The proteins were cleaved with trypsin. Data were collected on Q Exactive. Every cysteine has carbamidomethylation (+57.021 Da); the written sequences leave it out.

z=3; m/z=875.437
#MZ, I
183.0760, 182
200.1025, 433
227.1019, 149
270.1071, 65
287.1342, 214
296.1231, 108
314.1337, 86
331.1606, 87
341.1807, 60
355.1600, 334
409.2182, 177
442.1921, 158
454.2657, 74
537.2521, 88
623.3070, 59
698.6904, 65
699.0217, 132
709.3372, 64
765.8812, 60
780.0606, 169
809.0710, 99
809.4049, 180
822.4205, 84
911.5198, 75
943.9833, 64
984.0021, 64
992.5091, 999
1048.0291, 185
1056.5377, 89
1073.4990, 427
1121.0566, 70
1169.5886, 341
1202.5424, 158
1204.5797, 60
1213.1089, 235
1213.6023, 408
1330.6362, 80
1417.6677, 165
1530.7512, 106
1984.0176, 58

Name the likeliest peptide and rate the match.
AQSPEQPGSVILSKEPSHEVDFSR
Conf.: 0.99
Competing matches: nothing close

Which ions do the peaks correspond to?
b(2)-NH3 = 183.0760, b(2) = 200.1025, internal PE = 227.1019, b(3)-NH3 = 270.1071, b(3) = 287.1342, internal SPE-H2O = 296.1231, internal SPE = 314.1337, internal PGSV = 341.1807, internal PEQ = 355.1600, y(3) = 409.2182, internal QSPE = 442.1921, internal PGSVI = 454.2657, y(9) 2+ = 537.2521, y(12) 2+ = 709.3372, y(13) 2+ = 765.8812, y(21) 3+ = 780.0606, y(22) 3+ = 809.0710, y(22) 3+ isotope = 809.4049, y(14) 2+ = 822.4205, y(17) 2+ = 943.9833, y(18)-NH3 2+ = 984.0021, y(18) 2+ = 992.5091, y(19)-NH3 2+ = 1048.0291, y(19) 2+ = 1056.5377, y(9) = 1073.4990, y(20) 2+ = 1121.0566, y(21) 2+ = 1169.5886, y(10) = 1202.5424, y(22)-NH3 2+ = 1204.5797, y(22) 2+ = 1213.1089, y(22) 2+ isotope = 1213.6023, y(11) = 1330.6362, y(12) = 1417.6677, y(13) = 1530.7512, y(18) = 1984.0176